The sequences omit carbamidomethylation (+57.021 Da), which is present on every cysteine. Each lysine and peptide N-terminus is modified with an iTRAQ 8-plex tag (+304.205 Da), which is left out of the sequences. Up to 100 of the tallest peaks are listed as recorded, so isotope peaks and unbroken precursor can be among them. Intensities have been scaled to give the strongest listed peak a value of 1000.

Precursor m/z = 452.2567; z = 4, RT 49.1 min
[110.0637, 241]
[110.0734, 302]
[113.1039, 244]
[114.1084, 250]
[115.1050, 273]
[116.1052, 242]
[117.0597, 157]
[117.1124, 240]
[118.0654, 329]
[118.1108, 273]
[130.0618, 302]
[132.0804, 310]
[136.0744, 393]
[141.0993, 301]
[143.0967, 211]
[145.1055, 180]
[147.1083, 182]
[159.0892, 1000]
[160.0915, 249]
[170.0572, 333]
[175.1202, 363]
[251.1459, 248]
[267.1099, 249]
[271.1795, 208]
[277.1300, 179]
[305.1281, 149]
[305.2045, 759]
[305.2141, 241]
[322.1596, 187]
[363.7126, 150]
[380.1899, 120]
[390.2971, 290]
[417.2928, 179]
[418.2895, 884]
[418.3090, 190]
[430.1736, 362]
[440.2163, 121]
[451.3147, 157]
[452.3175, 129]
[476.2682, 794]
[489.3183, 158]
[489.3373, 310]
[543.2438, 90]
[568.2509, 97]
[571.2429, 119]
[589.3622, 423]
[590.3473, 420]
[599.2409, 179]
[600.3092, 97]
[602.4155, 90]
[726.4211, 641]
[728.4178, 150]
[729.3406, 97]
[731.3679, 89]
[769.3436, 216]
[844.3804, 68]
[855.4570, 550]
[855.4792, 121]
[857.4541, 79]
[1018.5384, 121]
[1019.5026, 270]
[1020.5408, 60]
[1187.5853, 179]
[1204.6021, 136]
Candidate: LALWYEHLGMIR 0.99
PTMs: only the fixed ones | Molecular formula: C78[13C]7H132N21[15N]O19S | Calculated monoisotopic mass: 1804.9965 Da | Error: +0.7 ppm | Observed mass: 1804.998 Da
Peaks accounted for:
m/z 110.0734: immonium H
m/z 113.1039: reporter
m/z 114.1084: reporter
m/z 115.1050: reporter
m/z 116.1052: reporter
m/z 117.1124: reporter
m/z 118.1108: reporter
m/z 136.0744: immonium Y
m/z 175.1202: y1
m/z 267.1099: internal-EH
m/z 271.1795: y2-17
m/z 305.2141: tag ion
m/z 363.7126: y6(2+)
m/z 430.1736: internal-YEH
m/z 476.2682: y4
m/z 489.3373: b2
m/z 855.4570: y7
m/z 1187.5853: y9-17
m/z 1204.6021: y9

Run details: The analysed material came from Arachis hypogaea. Recorded for this sample: run type: fraction series; material: shell; extract: high-pH reversed-phase peptide fraction; itraq channels: mixed treatment conditions. The digestion used trypsin. The instrument used was TripleTOF 5600.